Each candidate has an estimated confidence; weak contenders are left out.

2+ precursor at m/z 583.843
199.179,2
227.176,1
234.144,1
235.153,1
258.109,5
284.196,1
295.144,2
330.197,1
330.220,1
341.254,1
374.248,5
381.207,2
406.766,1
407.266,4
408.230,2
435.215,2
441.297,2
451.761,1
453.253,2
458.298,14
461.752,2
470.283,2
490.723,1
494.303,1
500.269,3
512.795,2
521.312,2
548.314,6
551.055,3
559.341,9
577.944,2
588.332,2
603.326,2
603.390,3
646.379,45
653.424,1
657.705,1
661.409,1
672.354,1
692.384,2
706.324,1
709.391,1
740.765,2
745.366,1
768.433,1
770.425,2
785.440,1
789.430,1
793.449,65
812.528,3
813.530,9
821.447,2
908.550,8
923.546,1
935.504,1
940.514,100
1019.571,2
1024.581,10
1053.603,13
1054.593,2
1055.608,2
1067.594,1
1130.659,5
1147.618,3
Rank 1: ILFFSTPK[+86.0368]K
Match probability: 75%
Close rivals: ILFFSTPKK[+86.0368] (15%)
These differ only in where the modification sits.
Protein: 26S proteasome non-ATPase regulatory subunit 8 (Psmd8, Q9CX56)
Position in protein: 293-301
Species: Mus musculus
Precursor neutral mass: 1165.671 Da
Fragment matches (top candidate):
199.179,2 (a2)
227.176,1 (b2)
234.144,1 (?)
235.153,1 (?)
258.109,5 (?)
284.196,1 (?)
295.144,2 (internal FF)
330.197,1 (?)
330.220,1 (?)
341.254,1 (?)
374.248,5 (b3)
381.207,2 (?)
406.766,1 (?)
407.266,4 (?)
408.230,2 (internal LFF)
435.215,2 (?)
441.297,2 (?)
451.761,1 (?)
453.253,2 (?)
458.298,14 (y3)
461.752,2 (y7-H2O²⁺)
470.283,2 (?)
490.723,1 (?)
494.303,1 (?)
500.269,3 (internal STPK[+86.0368])
512.795,2 (?)
521.312,2 (b4)
548.314,6 (?)
551.055,3 (?)
559.341,9 (y4)
577.944,2 (?)
588.332,2 (?)
603.326,2 (?)
603.390,3 (?)
646.379,45 (y5)
653.424,1 (?)
657.705,1 (?)
661.409,1 (?)
672.354,1 (?)
692.384,2 (?)
706.324,1 (?)
709.391,1 (b6)
740.765,2 (?)
745.366,1 (?)
768.433,1 (?)
770.425,2 (?)
785.440,1 (?)
789.430,1 (?)
793.449,65 (y6)
812.528,3 (?)
813.530,9 (?)
821.447,2 (?)
908.550,8 (?)
923.546,1 (?)
935.504,1 (?)
940.514,100 (y7)
1019.571,2 (?)
1024.581,10 (?)
1053.603,13 (y8)
1054.593,2 (?)
1055.608,2 (?)
1067.594,1 (?)
1130.659,5 (?)
1147.618,3 (?)

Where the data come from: organism=Mus musculus. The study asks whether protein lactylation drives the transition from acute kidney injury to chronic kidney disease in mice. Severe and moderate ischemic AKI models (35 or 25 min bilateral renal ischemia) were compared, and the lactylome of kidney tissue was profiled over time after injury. Sample conditions: material: kidney. Protein digestion was performed with trypsin. Tandem mass spectra were obtained on timsTOF Pro. Multiply charged fragments may be listed at their singly charged m/z, since the data were charge-deconvoluted.